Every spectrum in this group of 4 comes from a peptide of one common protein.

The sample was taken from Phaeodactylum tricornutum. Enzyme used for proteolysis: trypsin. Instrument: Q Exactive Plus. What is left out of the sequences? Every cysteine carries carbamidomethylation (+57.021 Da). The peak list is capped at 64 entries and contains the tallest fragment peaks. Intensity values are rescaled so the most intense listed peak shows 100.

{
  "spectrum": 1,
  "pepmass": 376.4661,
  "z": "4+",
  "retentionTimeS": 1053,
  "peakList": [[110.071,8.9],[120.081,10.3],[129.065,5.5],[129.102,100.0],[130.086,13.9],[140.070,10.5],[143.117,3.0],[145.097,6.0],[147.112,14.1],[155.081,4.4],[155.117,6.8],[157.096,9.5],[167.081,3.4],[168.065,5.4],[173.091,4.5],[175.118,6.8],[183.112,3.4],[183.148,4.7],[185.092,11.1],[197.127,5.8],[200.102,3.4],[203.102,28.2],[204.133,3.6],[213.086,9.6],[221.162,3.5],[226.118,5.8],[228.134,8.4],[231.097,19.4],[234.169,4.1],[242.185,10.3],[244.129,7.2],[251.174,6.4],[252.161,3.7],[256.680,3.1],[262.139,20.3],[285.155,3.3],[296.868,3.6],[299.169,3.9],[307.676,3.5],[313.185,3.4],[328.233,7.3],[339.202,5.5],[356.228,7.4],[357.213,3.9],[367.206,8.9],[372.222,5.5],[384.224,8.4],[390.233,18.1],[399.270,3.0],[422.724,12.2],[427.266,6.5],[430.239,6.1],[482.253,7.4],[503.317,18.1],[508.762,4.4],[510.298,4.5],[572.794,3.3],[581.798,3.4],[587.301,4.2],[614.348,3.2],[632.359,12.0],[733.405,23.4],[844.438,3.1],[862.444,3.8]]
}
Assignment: IKVGAATETELKDK
Conf.: very high, 99%
Matched peaks:
* 129.10 = y(1)-H2O
* 733.41 = y(6)
* 262.14 = y(2)
* 390.23 = y(3)
* 503.32 = y(4)
* 147.11 = y(1)
* 130.09 = y(1)-NH3
* 422.72 = y(7)-H2O 2+
* 632.36 = y(5)
* 242.19 = b(2)
* 367.21 = y(6) 2+
* 228.13 = internal-VGA
* 482.25 = y(8) 2+
* 356.23 = internal-KVGA
* 244.13 = y(2)-H2O
* 372.22 = y(3)-H2O
* 508.76 = y(9)-H2O 2+
* 357.21 = internal-LKD
* 299.17 = internal-VGAA
* 862.44 = y(7)
* 252.16 = y(4) 2+
* 307.68 = y(5)-H2O 2+
* 581.80 = y(11) 2+
* 200.10 = internal-GAA
* 572.79 = y(11)-H2O 2+
* 614.35 = y(5)-H2O
* 844.44 = y(7)-H2O

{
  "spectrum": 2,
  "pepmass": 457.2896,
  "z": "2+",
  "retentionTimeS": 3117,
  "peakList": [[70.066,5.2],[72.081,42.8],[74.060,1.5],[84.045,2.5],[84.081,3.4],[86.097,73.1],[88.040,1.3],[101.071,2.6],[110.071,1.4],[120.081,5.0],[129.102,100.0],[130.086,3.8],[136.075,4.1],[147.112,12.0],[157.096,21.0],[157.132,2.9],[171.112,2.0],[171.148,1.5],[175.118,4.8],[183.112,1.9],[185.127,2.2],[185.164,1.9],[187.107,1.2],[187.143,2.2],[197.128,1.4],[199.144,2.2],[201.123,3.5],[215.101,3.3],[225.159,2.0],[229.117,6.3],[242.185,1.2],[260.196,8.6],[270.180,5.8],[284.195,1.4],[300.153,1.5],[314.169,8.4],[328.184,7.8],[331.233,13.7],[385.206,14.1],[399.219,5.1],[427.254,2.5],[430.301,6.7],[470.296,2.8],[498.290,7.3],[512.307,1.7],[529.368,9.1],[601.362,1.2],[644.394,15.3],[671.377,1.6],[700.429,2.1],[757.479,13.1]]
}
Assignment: GVLDVVAIK
Conf.: very high, 99%
Matched peaks:
* 129.10 = a(2)
* 86.10 = L/I immonium
* 72.08 = V immonium
* 157.10 = b(2)
* 644.39 = y(6)
* 385.21 = b(4)
* 331.23 = y(3)
* 757.48 = y(7)
* 147.11 = y(1)
* 529.37 = y(5)
* 260.20 = y(2)
* 314.17 = internal-DVV
* 328.18 = internal-VLD
* 430.30 = y(4)
* 229.12 = internal-LD
* 270.18 = b(3)
* 130.09 = y(1)-NH3
* 201.12 = internal-LD-CO
* 84.08 = K-NH3 immonium
* 215.10 = internal-DV
* 157.13 = internal-AI-CO
* 427.25 = internal-VLDV
* 185.13 = internal-AI
* 199.14 = internal-VV
* 171.11 = internal-VA
* 171.15 = internal-VV-CO
* 284.20 = internal-VAI
* 88.04 = D immonium
* 187.11 = internal-DV-CO
* 242.19 = a(3)

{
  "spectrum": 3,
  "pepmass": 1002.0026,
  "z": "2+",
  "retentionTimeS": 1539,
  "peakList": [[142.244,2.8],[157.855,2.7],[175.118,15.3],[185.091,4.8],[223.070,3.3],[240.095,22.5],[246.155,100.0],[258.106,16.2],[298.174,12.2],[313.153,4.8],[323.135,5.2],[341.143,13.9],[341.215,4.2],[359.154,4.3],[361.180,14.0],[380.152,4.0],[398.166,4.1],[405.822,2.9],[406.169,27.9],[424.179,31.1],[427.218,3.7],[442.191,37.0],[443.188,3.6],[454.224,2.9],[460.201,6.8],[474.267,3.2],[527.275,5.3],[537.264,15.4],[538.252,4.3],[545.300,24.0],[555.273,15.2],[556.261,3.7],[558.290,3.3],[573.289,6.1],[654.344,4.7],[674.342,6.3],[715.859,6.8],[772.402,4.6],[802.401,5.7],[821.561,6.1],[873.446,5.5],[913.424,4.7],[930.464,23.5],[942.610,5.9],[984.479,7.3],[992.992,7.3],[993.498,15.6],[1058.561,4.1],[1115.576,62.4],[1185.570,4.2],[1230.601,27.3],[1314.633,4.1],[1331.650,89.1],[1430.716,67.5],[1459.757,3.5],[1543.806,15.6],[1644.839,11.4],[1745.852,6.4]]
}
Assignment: EQTTIVTDGKQQEAIDAR
Conf.: very high, 99%
Matched peaks:
* 246.16 = y(2)
* 1331.65 = y(12)
* 1430.72 = y(13)
* 1115.58 = y(10)
* 442.19 = b(4)-H2O
* 1230.60 = y(11)
* 545.30 = y(5)
* 930.46 = y(8)
* 240.10 = b(2)-H2O
* 258.11 = b(2)
* 1543.81 = y(14)
* 993.50 = precursor-NH3 2+
* 175.12 = y(1)
* 555.27 = b(5)-H2O
* 361.18 = y(3)
* 341.14 = b(3)-H2O
* 1644.84 = y(15)
* 992.99 = precursor-H2O 2+
* 460.20 = b(4)
* 715.86 = y(13) 2+
* 674.34 = y(6)
* 573.29 = b(5)
* 802.40 = y(7)
* 873.45 = y(16) 2+
* 913.42 = y(8)-NH3
* 654.34 = b(6)-H2O
* 772.40 = y(14) 2+
* 359.15 = b(3)
* 1314.63 = y(12)-NH3
* 1058.56 = y(9)
* 556.26 = b(5)-NH3
* 558.29 = y(10) 2+
* 474.27 = y(4)

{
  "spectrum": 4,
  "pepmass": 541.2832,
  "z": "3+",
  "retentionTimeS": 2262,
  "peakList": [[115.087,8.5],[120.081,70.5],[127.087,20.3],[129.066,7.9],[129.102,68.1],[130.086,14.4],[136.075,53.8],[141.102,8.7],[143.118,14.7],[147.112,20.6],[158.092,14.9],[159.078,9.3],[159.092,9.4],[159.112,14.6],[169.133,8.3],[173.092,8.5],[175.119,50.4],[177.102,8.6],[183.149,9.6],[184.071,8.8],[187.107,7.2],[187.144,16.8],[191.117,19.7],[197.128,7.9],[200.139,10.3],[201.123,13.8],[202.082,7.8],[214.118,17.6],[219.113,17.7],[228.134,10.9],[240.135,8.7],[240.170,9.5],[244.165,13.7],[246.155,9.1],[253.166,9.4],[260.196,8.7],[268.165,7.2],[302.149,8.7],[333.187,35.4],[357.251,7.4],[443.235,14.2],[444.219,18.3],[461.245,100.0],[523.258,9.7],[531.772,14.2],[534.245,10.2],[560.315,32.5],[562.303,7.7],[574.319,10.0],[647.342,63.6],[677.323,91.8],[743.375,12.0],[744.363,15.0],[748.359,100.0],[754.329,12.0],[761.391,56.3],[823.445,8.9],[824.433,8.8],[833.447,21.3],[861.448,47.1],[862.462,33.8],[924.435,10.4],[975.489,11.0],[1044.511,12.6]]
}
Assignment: LRYEDALNSVQSAR
Conf.: very high, 99%
Matched peaks:
* 461.25 = y(4)
* 748.36 = b(6)
* 677.32 = b(5)
* 647.34 = y(6)
* 761.39 = y(7)
* 136.08 = Y immonium
* 175.12 = y(1)
* 861.45 = b(7)
* 333.19 = y(3)
* 560.32 = y(5)
* 833.45 = a(7)
* 127.09 = b(2)-NH3 2+
* 444.22 = y(4)-NH3
* 744.36 = y(7)-NH3
* 158.09 = y(1)-NH3
* 159.11 = internal-SV-CO
* 443.24 = y(4)-H2O
* 1044.51 = b(9)-H2O
* 743.38 = y(7)-H2O
* 975.49 = b(8)
* 228.13 = internal-LN
* 200.14 = internal-LN-CO
* 253.17 = b(2)-NH3
* 159.08 = internal-SA
* 246.16 = y(2)
* 184.07 = internal-NS-H2O
* 202.08 = internal-NS
* 562.30 = b(4)
* 187.11 = internal-SV

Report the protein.
60 kDa chaperonin (PTTT1_LOCUS29181, A0A8J9X3L6).

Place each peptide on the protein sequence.
GVLDVVAIK (132-140), EQTTIVTDGKQQEAIDAR (191-208), IKVGAATETELKDK (242-255), LRYEDALNSVQSAR (257-270).

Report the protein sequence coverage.
The coverage comes to 55 of 421 residues, or 13%.